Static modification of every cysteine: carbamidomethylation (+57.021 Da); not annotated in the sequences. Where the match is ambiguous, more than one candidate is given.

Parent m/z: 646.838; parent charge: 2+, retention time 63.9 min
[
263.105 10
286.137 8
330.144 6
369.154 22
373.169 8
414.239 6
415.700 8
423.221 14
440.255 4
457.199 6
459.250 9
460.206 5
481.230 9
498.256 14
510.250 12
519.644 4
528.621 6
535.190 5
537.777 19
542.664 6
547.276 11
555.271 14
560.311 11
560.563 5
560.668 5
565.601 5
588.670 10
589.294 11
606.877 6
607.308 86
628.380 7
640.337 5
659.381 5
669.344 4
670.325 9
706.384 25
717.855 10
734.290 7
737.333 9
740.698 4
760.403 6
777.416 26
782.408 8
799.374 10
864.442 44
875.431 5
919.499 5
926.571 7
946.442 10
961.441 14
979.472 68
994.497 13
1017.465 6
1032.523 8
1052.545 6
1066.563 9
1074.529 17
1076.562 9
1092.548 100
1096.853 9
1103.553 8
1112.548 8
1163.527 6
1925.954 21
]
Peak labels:
* 423.221 = y3
* 510.250 = y4
* 607.308 = y5
* 706.384 = y6
* 777.416 = y7
* 864.442 = y8
* 979.472 = y9
* 1092.548 = y10
* 589.294 = y5-H2O
* 481.230 = y9-H2O++
* 1074.529 = y10-H2O
* 537.777 = y10-H2O++
* 498.256 = b5-H2O
* 373.169 = internal DSAV
First choice: SILDSAVPSFEK, 99%
Mods: none; Formula: C58H93N13O20; Monoisotopic mass: 1291.6660 Da; Matched intensity: 53%; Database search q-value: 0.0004; Precursor neutral mass: 1291.661 Da

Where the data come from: Peptides were generated by digestion with trypsin. Mass spectrometer used: timsTOF Pro.